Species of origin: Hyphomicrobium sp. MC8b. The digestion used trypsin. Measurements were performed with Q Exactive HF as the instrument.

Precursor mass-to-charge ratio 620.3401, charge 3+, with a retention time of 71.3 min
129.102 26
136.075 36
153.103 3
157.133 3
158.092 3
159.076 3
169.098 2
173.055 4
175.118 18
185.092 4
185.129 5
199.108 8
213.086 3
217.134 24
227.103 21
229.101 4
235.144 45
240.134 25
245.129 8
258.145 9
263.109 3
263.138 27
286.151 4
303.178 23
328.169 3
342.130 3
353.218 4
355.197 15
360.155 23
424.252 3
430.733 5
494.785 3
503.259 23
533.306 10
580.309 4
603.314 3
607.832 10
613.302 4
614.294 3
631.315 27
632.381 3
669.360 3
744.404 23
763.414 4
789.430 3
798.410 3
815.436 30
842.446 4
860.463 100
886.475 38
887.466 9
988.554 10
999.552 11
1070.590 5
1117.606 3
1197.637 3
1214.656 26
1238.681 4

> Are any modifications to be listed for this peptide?
No, none to report.

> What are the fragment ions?
136.075: imm. Y, 157.133: internal IA-CO, 158.092: y(1)-NH3, 159.076: internal AS, 169.098: internal PA, 175.118: y(1), 185.092: internal SP, 185.129: internal IA, 235.144: a(2), 240.134: internal PAA, 245.129: b(2)-H2O, 263.138: b(2), 286.151: y(2)-NH3, 303.178: y(2), 353.218: internal PAAL, 424.252: internal PAALA, 503.259: y(4), 603.314: b(6)-H2O, 613.302: y(5)-H2O, 614.294: y(5)-NH3, 631.315: y(5), 744.404: y(6), 789.430: b(8), 798.410: y(7)-NH3, 815.436: y(7), 842.446: b(9)-H2O, 860.463: b(9), 886.475: y(8), 999.552: y(9), 1070.590: y(10), 1238.681: y(12)

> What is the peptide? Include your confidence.
YVIASSPAALAALQAEQR (99%)

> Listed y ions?
y1, y2, y4, y5, y6, y7, y8, y9, y10 and y12.

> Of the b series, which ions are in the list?
b2, b8 and b9.

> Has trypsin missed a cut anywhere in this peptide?
No missed cleavages.

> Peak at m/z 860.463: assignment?
The ion at m/z 860.463 is b(9), corresponding to the first 9 residues (YVIASSPAA), charge 1+.